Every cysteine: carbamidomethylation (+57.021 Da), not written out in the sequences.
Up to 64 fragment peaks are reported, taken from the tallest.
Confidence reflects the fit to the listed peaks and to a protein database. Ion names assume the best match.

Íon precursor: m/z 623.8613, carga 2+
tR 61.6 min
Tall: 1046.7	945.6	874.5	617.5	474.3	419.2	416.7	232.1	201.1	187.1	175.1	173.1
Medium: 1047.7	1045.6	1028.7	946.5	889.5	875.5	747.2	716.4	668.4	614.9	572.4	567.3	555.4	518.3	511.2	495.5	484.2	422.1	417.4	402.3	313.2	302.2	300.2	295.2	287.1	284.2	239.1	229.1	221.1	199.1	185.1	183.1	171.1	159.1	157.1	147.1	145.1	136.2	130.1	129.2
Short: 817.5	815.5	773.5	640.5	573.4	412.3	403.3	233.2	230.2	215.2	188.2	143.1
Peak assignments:
- y1 +R, 175.1
- y3 +PF, 419.2
- y4 +V, 518.3
- y5 +V, 617.5
- y6 +V, 716.4
- y7 +T, 817.5
- y8 +G, 874.5
- y9 +A, 945.6
- y10 +T, 1046.7
- b2 +TV, 201.1
- b3 +T, 302.2
- y1-H2O, 157.1
- b2-H2O, 183.1
- b3-H2O, 284.2
- b5-H2O, 412.3
- a2, 173.1
- a5, 402.3
- p-H2O++, 614.9
- y8 isotope, 875.5
- y9 isotope, 946.5
- y10 isotope, 1047.7
Call: TVTAGTVVVPFR [99%]
Mods: none | Molecular formula: C57H95N15O16 | Error: -0.1 ppm | Share of listed intensity explained: 46% | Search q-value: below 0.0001 | Order taken from the database: T1-V2, P10-F11

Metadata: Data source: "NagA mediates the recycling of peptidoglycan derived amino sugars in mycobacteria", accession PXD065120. The biological source of the sample is Mycolicibacterium smegmatis. Cells grown in 7H9 to OD600 0.8, lysed by lysozyme, bead-beating and sonication; proteins run briefly on SDS-PAGE, in-gel trypsin digestion; nanoLC on Orbitrap Fusion, HCD, label-free. The sample: material: whole cells; medium: Middlebrook 7H9; time: mid-exponential phase (OD600 0.8); genotype: wild type. Enzyme used for proteolysis: trypsin. Spectrometer: Orbitrap Fusion. The fragment scans are low resolution (about ±0.5 m/z).